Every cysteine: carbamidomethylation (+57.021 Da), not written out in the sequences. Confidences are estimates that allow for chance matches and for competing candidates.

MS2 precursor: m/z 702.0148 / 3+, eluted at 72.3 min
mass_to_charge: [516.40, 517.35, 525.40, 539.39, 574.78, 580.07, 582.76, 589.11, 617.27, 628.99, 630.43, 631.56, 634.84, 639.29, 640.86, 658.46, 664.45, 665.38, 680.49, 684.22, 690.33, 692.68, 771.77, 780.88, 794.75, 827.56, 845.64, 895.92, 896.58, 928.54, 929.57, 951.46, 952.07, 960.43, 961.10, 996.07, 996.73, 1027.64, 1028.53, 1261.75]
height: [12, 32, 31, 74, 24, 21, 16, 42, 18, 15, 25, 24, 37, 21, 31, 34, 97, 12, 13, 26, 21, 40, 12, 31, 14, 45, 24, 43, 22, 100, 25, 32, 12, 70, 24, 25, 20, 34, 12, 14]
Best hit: IAETEK[+8.0142]YPHVTYFMSGGR[+10.0083]
Match confidence: 99%
Could also be: n/a
Mods: a heavy SILAC label on K6 and a heavy SILAC label on R18
Molecular formula: C82[13C]12H140N18[15N]6O28S
Calculated monoisotopic mass: 2103.0214 Da
Intensity explained: 68%
Bonds covered: 12 of 17
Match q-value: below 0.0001
Protein match: 2,3-bisphosphoglycerate-independent phosphoglycerate mutase (gpmI, P64269)
Residues: 325-342
Taxon: Staphylococcus aureus
Interpreted peaks:
517.35,y5+
664.45,y6+
827.56,y7+
928.54,y8+
1027.64,y9+
582.76,y10++
1261.75,y11+
780.88,y13++
845.64,y14++
895.92,y15++
996.07,y17++
680.49,b6+
539.39,b9++
589.11,b10++
639.29,b11++
794.75,b13++
580.07,b10-H2O++
630.43,b11-H2O++
516.40,a5+
640.86,y16+++ or b17+++
960.43,y16++ or b17++
665.38,y6+ isotope
929.57,y8+ isotope
1028.53,y9+ isotope

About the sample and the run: The biological source of the sample is Staphylococcus aureus subsp. aureus str. Newman. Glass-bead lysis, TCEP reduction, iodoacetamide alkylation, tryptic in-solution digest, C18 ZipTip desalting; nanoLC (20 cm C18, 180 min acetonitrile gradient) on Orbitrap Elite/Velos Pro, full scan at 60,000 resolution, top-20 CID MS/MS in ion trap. Proteins were subjected to digestion with trypsin. Fragmentation used: CID. Fragment masses are of low resolution, good to about 0.5 m/z.